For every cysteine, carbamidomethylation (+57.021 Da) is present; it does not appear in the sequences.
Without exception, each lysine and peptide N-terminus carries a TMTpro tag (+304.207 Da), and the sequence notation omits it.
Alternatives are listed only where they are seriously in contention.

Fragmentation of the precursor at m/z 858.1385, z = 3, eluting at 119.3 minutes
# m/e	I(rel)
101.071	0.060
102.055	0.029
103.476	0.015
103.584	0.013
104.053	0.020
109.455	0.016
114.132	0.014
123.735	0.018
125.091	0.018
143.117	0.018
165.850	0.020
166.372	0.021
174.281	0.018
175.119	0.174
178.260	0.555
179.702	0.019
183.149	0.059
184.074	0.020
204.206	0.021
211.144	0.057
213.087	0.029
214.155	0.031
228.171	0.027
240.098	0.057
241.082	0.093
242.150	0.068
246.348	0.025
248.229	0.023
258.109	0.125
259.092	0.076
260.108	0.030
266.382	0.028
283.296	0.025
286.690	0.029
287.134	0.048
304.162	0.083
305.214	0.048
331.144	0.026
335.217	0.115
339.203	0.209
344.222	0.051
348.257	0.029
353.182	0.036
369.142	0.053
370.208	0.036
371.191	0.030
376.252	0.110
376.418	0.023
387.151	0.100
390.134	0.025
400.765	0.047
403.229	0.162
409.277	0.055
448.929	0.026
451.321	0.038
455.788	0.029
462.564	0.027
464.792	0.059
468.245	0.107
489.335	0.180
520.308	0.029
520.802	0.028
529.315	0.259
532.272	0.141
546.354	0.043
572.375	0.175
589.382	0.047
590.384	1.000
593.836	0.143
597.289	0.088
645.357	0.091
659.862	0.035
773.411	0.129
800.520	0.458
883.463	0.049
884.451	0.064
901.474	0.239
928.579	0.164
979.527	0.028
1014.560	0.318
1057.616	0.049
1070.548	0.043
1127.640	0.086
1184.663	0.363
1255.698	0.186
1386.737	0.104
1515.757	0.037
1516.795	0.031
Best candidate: ALTPLQEEMAGLLQQIEVER (99%)
Modifications: only the fixed ones
Chemical formula: C106[13C]7H191N27[15N]2O36S
Calculated monoisotopic mass: 2571.3903 Da
Mass error: +1.3 ppm
Explained intensity: 73%
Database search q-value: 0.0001
Protein's organism: Mus musculus
Residues whose order the peaks leave open: P4-L5
Peak assignments: 590.384 = b3, 800.520 = b5, 1184.663 = y10, 1014.560 = y8, 901.474 = y7, 339.203 = internal-PLQ, 1255.698 = y11, 489.335 = b2, 572.375 = b3-H2O, 175.119 = y1, 928.579 = b6, 403.229 = y3, 532.272 = y4, 773.411 = y6, 258.109 = internal-QE, 376.252 = b1, 468.245 = internal-PLQE, 1386.737 = y12, 387.151 = internal-QEE, 241.082 = internal-EE-H2O, 645.357 = y5, 597.289 = internal-PLQEE, 1127.640 = y9, 304.162 = y2, 259.092 = internal-EE, 242.150 = internal-LQ, 884.451 = y7-NH3, 101.071 = imm. Q, 183.149 = internal-PL-CO, 240.098 = internal-QE-H2O, 211.144 = internal-PL, 369.142 = internal-QEE-H2O, 1057.616 = b7, 883.463 = y7-H2O, 287.134 = y2-NH3, 305.214 = whole tag, 370.208 = internal-LQQ, 353.182 = internal-LQE-H2O, 214.155 = internal-LQ-CO, 260.108 = internal-MAG, 371.191 = internal-LQE, 102.055 = imm. E, 348.257 = a1, 390.134 = internal-EEM, 104.053 = imm. M

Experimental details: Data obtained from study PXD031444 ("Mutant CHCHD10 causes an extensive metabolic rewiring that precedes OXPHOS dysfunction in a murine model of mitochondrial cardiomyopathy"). Source species: Mus musculus. Conditions of this sample: material: heart. Enzymatic digestion was performed using trypsin. MS instrument: Orbitrap Fusion Lumos | fragmentation: HCD.